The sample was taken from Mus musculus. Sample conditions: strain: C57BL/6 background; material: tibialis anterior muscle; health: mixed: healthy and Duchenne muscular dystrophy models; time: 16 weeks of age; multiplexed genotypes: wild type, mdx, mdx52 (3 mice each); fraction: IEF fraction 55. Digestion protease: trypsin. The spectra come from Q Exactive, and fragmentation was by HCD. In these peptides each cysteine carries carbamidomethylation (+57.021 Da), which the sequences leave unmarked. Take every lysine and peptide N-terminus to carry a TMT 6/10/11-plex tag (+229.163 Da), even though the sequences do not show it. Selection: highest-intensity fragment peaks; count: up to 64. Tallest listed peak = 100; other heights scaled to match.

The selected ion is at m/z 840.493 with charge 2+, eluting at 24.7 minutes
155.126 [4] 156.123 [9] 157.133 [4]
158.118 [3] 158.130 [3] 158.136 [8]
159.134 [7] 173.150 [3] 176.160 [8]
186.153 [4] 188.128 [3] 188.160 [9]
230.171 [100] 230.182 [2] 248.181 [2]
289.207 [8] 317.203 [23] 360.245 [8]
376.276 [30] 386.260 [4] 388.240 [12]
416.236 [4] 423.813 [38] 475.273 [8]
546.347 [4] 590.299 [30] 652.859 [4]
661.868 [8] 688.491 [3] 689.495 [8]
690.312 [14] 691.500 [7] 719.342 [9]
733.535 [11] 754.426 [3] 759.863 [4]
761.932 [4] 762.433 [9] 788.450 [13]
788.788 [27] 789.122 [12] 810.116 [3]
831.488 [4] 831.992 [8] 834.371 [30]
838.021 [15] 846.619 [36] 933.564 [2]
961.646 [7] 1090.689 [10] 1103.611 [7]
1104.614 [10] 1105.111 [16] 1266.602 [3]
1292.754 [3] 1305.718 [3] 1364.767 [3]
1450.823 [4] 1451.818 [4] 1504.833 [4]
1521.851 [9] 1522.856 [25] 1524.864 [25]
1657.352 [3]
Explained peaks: 230.171 = intact tag | 289.207 = a(1) | 317.203 = b(1) | 360.245 = a(2) | 376.276 = y(1) | 388.240 = b(2) | 475.273 = b(3) | 590.299 = b(4) | 652.859 = b(8)^2+ | 719.342 = b(5) | 733.535 = y(2) | 831.488 = parent-H2O^2+ | 831.992 = parent-H2O^2+ isotope | 834.371 = b(6) | 846.619 = y(3) | 961.646 = y(4) | 1090.689 = y(5) | 1292.754 = y(7)
Possible identities:
1. SASDEDLKK (0.99)
PTMs: only the fixed ones | Chemical formula: C64[13C]12H129N14[15N]3O24 | Calculated monoisotopic mass: 1678.9710 Da | Bond coverage: 8 of 8 | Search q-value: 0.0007 | Source protein: DnaJ homolog subfamily B member 12 (Dnajb12, Q9QYI4) | Location: 121-129 | Measured neutral mass: 1678.971 Da | Residues the ladder does not order: none